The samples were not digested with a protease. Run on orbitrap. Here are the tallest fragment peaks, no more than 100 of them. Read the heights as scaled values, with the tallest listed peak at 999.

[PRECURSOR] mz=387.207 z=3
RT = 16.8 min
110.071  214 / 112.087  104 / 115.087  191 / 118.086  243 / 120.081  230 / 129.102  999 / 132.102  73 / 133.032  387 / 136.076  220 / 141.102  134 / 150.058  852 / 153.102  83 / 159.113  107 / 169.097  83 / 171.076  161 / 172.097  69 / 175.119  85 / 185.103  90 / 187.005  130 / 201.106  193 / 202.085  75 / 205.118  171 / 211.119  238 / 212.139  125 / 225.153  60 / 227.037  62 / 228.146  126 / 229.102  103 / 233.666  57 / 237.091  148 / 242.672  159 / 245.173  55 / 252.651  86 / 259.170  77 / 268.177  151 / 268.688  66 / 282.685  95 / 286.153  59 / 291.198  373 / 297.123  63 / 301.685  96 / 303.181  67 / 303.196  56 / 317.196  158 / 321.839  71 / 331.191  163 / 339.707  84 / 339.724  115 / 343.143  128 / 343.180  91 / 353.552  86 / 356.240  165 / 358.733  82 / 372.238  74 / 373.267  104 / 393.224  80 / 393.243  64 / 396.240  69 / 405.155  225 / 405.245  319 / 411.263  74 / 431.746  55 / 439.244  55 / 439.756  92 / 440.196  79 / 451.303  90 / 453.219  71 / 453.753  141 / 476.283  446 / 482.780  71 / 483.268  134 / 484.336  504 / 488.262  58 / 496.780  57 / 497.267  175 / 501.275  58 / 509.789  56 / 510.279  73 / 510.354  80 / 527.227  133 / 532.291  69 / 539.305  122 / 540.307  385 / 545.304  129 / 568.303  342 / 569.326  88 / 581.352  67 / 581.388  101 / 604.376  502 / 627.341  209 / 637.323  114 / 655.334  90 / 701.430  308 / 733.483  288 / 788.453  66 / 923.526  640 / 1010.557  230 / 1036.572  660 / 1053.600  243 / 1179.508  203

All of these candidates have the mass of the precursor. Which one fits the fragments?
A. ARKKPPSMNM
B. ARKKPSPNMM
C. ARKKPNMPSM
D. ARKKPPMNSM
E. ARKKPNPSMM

ARKKPPMNSM, labeled D.

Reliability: very strong
Ion assignments: 150.058 y_1+, 237.091 y_2+, 228.146 b_2+, 356.240 b_3+, 484.336 b_4+, 242.672 b_4++, 581.388 b_5+, 291.198 b_5++, 339.724 b_6++, 405.245 b_7++, 923.526 b_8+, 1010.557 b_9+, 211.119 b_2-NH3+, 233.666 b_4-H2O++, 282.685 b_5-NH3++, 396.240 b_7-H2O++, 453.753 b_8-NH3++, 496.780 b_9-H2O++, 497.267 b_9-NH3++, 343.143 int PMN, 440.196 int PPMN, 451.303 int KKPP, 510.354 int RKKP, 527.227 int PPMNS, 112.087 imm R-NH3